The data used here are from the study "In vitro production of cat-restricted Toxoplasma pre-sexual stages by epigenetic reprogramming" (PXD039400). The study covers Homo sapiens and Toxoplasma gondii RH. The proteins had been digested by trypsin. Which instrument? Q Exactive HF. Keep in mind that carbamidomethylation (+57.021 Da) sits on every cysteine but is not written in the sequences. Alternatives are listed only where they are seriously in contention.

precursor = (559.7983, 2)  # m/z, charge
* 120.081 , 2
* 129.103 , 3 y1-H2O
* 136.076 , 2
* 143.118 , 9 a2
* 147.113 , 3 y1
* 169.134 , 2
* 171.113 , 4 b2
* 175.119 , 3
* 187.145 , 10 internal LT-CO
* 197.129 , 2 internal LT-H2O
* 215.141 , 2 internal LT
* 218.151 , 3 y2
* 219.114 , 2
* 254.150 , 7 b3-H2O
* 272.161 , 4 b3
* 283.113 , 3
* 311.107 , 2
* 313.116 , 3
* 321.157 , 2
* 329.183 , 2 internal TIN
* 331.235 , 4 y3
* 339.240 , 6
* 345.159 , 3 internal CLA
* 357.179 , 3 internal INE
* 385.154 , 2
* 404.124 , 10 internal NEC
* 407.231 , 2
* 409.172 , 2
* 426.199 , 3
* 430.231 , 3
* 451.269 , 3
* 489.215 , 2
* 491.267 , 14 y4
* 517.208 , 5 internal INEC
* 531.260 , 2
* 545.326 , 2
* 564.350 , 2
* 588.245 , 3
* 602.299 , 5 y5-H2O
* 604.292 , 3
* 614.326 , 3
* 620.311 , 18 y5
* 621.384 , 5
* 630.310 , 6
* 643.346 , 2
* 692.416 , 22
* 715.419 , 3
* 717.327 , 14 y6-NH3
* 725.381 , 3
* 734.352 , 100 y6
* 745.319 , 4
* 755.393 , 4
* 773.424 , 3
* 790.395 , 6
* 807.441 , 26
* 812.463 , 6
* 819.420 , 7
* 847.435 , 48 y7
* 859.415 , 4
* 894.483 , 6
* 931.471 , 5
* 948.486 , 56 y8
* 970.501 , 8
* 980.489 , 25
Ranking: {"GLTINECLAK": "secure"}
Mods: only the fixed ones
Molecular formula: C47H83N13O16S
Mass error: +1.7 ppm
Share of listed intensity explained: 62%
Species: Toxoplasma gondii
Residues the ladder does not order: G1-L2